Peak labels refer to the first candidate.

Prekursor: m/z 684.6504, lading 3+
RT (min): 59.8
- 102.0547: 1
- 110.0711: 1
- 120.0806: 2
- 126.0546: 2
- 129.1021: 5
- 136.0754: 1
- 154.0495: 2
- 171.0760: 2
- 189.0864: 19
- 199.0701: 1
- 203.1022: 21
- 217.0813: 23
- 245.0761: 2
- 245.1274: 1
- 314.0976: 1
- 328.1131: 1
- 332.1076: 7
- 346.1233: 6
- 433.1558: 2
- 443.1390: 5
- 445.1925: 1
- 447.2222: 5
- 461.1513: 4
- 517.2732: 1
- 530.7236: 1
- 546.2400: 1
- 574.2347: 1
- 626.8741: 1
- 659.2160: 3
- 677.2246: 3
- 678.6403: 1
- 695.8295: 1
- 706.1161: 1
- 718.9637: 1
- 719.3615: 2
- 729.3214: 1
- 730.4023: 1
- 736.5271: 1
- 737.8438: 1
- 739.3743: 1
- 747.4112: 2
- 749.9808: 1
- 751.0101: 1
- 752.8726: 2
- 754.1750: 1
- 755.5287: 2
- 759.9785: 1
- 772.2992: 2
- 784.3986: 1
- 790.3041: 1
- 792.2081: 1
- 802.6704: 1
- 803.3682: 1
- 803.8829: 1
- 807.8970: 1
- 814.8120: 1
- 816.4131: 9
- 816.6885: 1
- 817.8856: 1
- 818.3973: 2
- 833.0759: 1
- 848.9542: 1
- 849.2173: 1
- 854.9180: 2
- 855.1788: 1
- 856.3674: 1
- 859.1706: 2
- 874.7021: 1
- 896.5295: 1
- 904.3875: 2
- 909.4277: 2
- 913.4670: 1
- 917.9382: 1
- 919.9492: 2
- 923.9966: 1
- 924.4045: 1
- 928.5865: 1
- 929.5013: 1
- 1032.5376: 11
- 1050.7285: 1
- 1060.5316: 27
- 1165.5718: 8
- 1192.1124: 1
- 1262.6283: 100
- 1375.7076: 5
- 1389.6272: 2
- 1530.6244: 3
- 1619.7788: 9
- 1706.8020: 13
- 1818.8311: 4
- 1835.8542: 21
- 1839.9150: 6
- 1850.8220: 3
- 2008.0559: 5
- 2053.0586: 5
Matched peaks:
203.1022	y2
447.2222	y4
784.3986	y7
1165.5718	y10
1262.6283	y11
1375.7076	y12
1619.7788	y14
1706.8020	y15
1835.8542	y16
217.0813	b2
346.1233	b3
433.1558	b4
677.2246	b6
790.3041	b7
909.4277	y16-H2O 2+
199.0701	b2-H2O
328.1131	b3-H2O
659.2160	b6-H2O
772.2992	b7-H2O
189.0864	a2
678.6403	parent-H2O 3+
245.0761	int DE
245.1274	int PF
314.0976	int ESD-H2O
332.1076	int ESD
445.1925	int SDEI
461.1513	int EESD
719.3615	int PFHSLH
102.0547	imm(E)
110.0711	imm(H)
120.0806	imm(F)
What it could be:
- SEESDEIPPFHSLHPFPS - 99%
Molecular formula: C93H130N22O31 | Calculated mass: 2050.9272 Da | Mass error: +1.0 ppm | Taxon: Bos taurus | Precursor neutral mass: 2050.929 Da | Residues the ladder does not order: S1-E2, D5-E6, P9-H11, S12-H14, P15-F16, P17-S18

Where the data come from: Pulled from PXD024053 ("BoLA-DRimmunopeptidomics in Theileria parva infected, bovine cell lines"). Taxon: Bos taurus. The samples were not digested with a protease.